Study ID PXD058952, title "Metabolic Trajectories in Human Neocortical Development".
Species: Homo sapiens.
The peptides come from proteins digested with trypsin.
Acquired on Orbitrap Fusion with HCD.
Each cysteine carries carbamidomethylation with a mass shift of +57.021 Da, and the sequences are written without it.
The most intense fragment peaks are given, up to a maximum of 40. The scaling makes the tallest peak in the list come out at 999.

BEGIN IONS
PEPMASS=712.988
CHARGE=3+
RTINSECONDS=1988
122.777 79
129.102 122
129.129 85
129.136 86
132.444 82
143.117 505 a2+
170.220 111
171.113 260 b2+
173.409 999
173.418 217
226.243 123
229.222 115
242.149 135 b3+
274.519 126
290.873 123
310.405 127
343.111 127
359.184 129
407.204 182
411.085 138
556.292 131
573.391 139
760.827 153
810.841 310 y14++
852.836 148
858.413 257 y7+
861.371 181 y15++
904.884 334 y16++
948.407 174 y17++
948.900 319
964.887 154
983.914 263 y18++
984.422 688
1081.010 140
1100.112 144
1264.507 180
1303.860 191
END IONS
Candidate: AVASSTTSNEDESPGQTYHR
Confidence in the match: 90%
Explained intensity: 31%
Backbone bonds with an ion: 6 of 19
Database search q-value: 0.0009
Source protein: Transcriptional activator GLI3 (GLI3, P10071)
Residues: 33-52
Observed mass: 2135.942 Da